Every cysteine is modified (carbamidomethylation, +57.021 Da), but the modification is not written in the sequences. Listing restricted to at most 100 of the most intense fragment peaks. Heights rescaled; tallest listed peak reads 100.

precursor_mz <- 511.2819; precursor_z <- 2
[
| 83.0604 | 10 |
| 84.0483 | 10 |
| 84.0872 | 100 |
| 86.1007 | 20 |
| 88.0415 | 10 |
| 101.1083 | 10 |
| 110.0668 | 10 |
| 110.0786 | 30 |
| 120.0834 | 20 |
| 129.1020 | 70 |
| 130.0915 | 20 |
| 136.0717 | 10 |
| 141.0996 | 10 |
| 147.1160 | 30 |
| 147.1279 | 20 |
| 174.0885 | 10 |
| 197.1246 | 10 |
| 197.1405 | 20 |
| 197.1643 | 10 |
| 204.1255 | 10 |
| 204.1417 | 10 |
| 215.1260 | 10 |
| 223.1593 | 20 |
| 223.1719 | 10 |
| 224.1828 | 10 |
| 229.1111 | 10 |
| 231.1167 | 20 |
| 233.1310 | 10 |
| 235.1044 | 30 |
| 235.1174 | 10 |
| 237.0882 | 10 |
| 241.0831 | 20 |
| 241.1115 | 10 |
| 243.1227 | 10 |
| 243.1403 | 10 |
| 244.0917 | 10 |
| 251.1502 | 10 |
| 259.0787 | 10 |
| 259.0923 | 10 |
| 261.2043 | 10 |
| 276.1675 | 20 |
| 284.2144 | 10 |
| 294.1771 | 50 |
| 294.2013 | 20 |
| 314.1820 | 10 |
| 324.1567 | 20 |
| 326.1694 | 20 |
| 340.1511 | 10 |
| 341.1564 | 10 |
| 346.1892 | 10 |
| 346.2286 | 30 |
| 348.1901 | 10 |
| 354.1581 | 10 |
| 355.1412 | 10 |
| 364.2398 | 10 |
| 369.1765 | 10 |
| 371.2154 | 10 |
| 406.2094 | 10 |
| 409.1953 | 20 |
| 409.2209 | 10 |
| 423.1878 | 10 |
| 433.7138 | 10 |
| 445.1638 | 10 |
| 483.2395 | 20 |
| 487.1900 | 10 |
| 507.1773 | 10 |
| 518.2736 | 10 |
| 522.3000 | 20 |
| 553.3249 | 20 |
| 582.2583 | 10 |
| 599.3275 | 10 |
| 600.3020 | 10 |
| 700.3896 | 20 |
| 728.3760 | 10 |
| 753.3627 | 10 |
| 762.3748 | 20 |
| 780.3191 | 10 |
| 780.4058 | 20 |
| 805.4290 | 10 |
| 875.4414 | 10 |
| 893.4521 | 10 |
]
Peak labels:
- y_1 +K, 147.12
- y_2 +F, 294.18
- y_3 +D, 409.22
- y_4 +L, 522.30
- y_5(2+) +E, 326.17
- y_6 +E, 780.41
- y_7 +L, 893.45
- b_3 +KLE, 371.22
- b_6 +ELD, 728.38
- b_7 +F, 875.44
- y_1-18, 129.10
- y_2-18, 276.17
- y_6-18, 762.37
- b_2-18, 224.18
- b_4-17, 483.24
- a_1, 101.11
- a_6, 700.39
- imm D, 88.04
- imm F, 120.08
Proposed sequence: KLEELDFK - very strong, 99%
PTMs: none; Calculated mass: 1020.5492 Da; Error: +0.1 ppm; Share of listed intensity explained: 31%; Bonds covered: 7 of 7; Measured neutral mass: 1020.549 Da; Order not fixed by the main ion series: none

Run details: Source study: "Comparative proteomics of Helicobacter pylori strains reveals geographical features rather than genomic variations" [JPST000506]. For digestion, trypsin was used.